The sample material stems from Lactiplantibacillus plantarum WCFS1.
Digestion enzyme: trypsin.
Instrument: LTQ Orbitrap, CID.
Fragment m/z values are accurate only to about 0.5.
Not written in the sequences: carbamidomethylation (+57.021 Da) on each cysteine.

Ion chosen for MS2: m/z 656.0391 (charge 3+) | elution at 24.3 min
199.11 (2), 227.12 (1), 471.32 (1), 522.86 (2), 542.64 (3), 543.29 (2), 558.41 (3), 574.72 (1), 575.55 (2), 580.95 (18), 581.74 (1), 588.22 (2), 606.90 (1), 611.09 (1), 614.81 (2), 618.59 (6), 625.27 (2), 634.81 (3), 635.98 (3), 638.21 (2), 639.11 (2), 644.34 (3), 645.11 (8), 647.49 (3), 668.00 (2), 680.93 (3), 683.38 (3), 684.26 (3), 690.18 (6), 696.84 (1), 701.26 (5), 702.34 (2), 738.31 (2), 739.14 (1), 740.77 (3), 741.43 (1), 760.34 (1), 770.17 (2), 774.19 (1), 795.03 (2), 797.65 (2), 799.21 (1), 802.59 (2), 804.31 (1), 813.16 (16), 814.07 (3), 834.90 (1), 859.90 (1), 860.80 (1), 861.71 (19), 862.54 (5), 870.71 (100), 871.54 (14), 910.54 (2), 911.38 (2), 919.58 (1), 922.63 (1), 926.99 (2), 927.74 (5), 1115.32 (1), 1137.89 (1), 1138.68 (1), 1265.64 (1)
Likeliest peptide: LIDSGDHIASQKIGAIVTK (secure, 99%)
Chemical formula: C86H148N24O28
Calculated monoisotopic mass: 1965.0895 Da
Bond coverage: 7 of 18
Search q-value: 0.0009
From protein: Cystine ABC transporter, substrate binding protein (lp_3209, F9UTB5)
Position in protein: 212-230
Taxon: Lactiplantibacillus plantarum
Order not fixed by the main ion series: S4-I8, S10-K12, G14-K19
Fragment ions: y10++ at 522.86, y16+++ at 542.64, y11++ at 558.41, y17+++ at 580.95, y6 at 588.22, y18+++ at 618.59, b13-H2O++ at 680.93, b13++ at 690.18, y7 at 701.26, y7 M+1 at 702.34, y16++ at 813.16, y17-H2O++ at 861.71, y17++ at 870.71, y18++ at 926.99